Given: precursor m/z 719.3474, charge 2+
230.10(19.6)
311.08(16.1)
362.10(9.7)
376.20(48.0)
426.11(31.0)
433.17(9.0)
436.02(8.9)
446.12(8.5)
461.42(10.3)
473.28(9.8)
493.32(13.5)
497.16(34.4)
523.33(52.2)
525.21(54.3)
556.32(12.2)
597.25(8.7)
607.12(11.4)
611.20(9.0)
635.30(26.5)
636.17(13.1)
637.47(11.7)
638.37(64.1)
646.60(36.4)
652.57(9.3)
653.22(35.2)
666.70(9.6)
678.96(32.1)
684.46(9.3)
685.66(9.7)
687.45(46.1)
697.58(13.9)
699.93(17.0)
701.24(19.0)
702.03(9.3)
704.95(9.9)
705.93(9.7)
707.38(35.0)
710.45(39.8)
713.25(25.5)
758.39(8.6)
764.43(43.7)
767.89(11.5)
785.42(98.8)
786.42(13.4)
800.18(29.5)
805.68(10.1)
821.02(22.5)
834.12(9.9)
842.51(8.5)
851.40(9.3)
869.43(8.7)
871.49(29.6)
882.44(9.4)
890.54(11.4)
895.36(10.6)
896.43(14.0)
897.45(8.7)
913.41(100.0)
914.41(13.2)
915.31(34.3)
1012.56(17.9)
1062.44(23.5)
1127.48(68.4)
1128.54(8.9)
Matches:
#1 YM[Oxidation]DVQFDFK[TMT6plex] (prob. 99%)
PTMs: oxidation on M2 and a TMT 6/10/11-plex tag on K9; Explained intensity: 54%; Bonds covered: 7 of 8; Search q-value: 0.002; Protein: Unconventional myosin-Ic (MYO1C, O00159); Protein positions: 201-209; Observed mass: 1436.680 Da; Order taken from the database: Y1-M2
Assigned peaks: 376.20 -> y(1); 523.33 -> y(2); 638.37 -> y(3); 785.42 -> y(4); 913.41 -> y(5); 1012.56 -> y(6); 1127.48 -> y(7); 311.08 -> b(2); 426.11 -> b(3); 525.21 -> b(4); 653.22 -> b(5); 800.18 -> b(6); 915.31 -> b(7); 1062.44 -> b(8); 896.43 -> y(5)-NH3; 635.30 -> b(5)-H2O; 710.45 -> prec-H2O^2+; 786.42 -> y(4) M+1; 897.45 -> y(5)-NH3 M+1; 914.41 -> y(5) M+1; 1128.54 -> y(7) M+1

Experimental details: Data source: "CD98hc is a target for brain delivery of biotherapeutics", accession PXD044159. Material from Homo sapiens was analysed. enzyme=trypsin. The instrument in this experiment was Orbitrap Fusion; ions were fragmented by CID. Fragments were measured at unit resolution, so match them within 0.5 m/z.